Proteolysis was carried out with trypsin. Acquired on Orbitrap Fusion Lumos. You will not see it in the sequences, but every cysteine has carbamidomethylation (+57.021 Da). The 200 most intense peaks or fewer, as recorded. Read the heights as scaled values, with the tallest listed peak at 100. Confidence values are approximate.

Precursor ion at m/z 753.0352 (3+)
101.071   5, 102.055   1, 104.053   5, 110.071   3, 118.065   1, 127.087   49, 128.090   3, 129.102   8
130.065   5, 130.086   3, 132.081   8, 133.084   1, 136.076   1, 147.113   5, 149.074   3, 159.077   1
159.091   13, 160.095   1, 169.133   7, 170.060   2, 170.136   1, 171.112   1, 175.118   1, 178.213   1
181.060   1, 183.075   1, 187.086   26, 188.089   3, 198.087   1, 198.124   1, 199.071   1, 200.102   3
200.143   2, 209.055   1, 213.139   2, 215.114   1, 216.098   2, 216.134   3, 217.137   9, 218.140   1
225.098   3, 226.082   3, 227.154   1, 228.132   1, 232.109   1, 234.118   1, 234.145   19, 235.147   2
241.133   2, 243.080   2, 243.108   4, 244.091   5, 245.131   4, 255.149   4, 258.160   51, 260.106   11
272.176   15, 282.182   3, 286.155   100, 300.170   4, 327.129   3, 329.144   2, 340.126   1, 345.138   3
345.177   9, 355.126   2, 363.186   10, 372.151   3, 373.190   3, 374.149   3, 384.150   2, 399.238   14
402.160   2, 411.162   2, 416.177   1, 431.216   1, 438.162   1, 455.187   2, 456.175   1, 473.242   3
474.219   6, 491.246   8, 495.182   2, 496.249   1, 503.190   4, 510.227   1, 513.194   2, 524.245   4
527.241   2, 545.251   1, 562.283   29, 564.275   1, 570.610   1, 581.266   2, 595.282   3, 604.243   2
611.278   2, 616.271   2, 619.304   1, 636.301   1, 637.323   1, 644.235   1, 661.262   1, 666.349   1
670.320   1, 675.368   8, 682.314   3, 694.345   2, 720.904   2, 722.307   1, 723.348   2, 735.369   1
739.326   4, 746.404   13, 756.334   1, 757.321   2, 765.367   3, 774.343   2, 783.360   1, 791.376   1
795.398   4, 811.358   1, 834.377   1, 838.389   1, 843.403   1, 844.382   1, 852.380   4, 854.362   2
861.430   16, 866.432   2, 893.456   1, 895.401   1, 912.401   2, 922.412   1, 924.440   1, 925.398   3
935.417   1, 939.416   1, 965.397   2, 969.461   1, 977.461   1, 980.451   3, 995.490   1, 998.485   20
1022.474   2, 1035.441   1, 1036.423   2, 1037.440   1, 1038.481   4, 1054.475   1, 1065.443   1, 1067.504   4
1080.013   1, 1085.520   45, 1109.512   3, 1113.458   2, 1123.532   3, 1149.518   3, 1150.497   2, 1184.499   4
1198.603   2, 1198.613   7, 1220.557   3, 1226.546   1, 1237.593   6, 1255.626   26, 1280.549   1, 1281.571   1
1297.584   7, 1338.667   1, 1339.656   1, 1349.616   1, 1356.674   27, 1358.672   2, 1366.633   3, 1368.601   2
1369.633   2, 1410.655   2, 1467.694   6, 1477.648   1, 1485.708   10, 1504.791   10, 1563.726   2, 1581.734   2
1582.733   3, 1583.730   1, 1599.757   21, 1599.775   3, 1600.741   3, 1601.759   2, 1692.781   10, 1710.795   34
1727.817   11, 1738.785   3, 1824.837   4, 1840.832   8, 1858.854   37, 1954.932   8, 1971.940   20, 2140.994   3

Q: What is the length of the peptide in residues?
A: Its length is 20 residues.

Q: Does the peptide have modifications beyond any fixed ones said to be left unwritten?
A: No.

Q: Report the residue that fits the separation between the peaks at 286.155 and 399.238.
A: Observed 113.083, residue mass 113.084, matched to leucine or isoleucine (L/I).

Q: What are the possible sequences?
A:
#1 VWIMQNETGISHDAIAQESK	0.99

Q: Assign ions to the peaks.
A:
  147.113 y1
  234.145 y2
  363.186 y3
  491.246 y4
  562.283 y5
  675.368 y6
  746.404 y7
  861.430 y8
  431.216 y8++
  998.485 y9
  1085.520 y10
  1198.603 y11
  1255.626 y12
  1356.674 y13
  1485.708 y14
  1599.757 y15
  1727.817 y16
  1858.854 y17
  1971.940 y18
  286.155 b2
  399.238 b3
  1582.733 b14
  129.102 y1-H2O
  130.086 y1-NH3
  216.134 y2-H2O
  345.177 y3-H2O
  474.219 y4-NH3
  545.251 y5-NH3
  1067.504 y10-H2O
  1338.667 y13-H2O
  1467.694 y14-H2O
  1581.734 y15-H2O
  791.376 y15-H2O++
  1710.795 y16-NH3
  1840.832 y17-H2O
  977.461 y18-H2O++
  2140.994 y19-NH3
  783.360 b14-NH3++
  258.160 a2
  159.077 TG internal
  171.112 GI internal
  200.102 AQ internal
  215.114 QN-CO internal
  216.098 NE-CO internal
  217.137 IM-CO internal
  225.098 SH internal
  226.082 NE-H2O internal
  232.109 MQ-CO internal
  243.108 QN internal
  244.091 NE internal
  245.131 IM internal
  260.106 MQ internal
  272.176 WI-CO internal
  300.170 WI internal
  327.129 NET-H2O internal
  329.144 AQE internal
  340.126 SHD internal
  345.138 NET internal
  372.151 QNE internal
  373.190 IMQ internal
  374.149 MQN internal
  402.160 NETG internal
  411.162 SHDA internal
  416.177 AQES internal
  503.190 MQNE internal
  101.071 Q immonium
  102.055 E immonium
  104.053 M immonium
  110.071 H immonium
  159.091 W immonium
  160.095 W immonium M+1
  218.140 IM-CO internal M+1
  235.147 y2 M+1
  1583.730 b14 M+1

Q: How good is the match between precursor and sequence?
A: The theoretical m/z is 753.0354, which gives an error of -0.3 ppm.

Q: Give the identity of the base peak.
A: What appears at m/z 286.155 is b2, namely the first 2 residues (VW), charge 1+.

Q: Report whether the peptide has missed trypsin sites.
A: The peptide contains none.

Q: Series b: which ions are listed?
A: b2, b3 and b14.